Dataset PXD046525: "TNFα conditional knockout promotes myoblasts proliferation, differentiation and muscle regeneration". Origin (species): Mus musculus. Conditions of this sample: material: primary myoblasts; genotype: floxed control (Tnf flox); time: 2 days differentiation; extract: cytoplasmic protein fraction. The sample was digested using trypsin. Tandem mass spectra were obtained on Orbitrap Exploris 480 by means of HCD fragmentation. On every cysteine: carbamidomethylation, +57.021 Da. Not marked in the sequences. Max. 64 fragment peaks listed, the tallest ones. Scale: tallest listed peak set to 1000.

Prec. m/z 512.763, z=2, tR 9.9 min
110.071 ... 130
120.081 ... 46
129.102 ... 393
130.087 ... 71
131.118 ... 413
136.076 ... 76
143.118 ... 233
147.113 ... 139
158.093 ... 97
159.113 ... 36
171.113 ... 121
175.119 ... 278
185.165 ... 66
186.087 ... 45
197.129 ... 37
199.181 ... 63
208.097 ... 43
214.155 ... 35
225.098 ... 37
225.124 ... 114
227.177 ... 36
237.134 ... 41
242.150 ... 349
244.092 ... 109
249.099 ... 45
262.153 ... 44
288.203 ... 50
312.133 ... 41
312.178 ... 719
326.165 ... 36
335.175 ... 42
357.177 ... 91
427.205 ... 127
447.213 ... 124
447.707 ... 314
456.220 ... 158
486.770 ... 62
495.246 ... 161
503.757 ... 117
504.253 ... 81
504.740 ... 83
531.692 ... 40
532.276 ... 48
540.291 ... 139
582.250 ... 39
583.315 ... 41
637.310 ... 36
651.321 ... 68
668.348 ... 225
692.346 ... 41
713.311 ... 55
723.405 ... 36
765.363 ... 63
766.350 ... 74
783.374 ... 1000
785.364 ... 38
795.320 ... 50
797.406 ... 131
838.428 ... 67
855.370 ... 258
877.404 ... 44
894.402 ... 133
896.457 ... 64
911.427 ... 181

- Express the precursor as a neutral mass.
  A neutral mass of 1023.511 Da follows from (m/z − 1.00728) × 2.

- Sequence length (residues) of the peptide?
  A total of 8 residues.

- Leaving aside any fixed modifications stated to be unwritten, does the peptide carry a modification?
  No, none.

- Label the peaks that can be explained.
  175.119: y1 +R
312.178: y2 +H
427.205: y3 +D
540.291: y4 +L
668.348: y5 +Q
783.374: y6 +D
911.427: y7 +Q
456.220: y7^2
242.150: b2 +LQ
357.177: b3 +D
158.093: y1-NH3
651.321: y5-NH3
326.165: y5-NH3^2
765.363: y6-H2O
766.350: y6-NH3
894.402: y7-NH3
447.213: y7-H2O^2
447.707: y7-NH3^2
225.124: b2-NH3
214.155: a2
503.757: precursor-H2O^2
504.253: precursor-NH3^2
244.092: QD internal
110.071: Imm-H

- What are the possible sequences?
  LQDQLDHR
Match probability: 0.99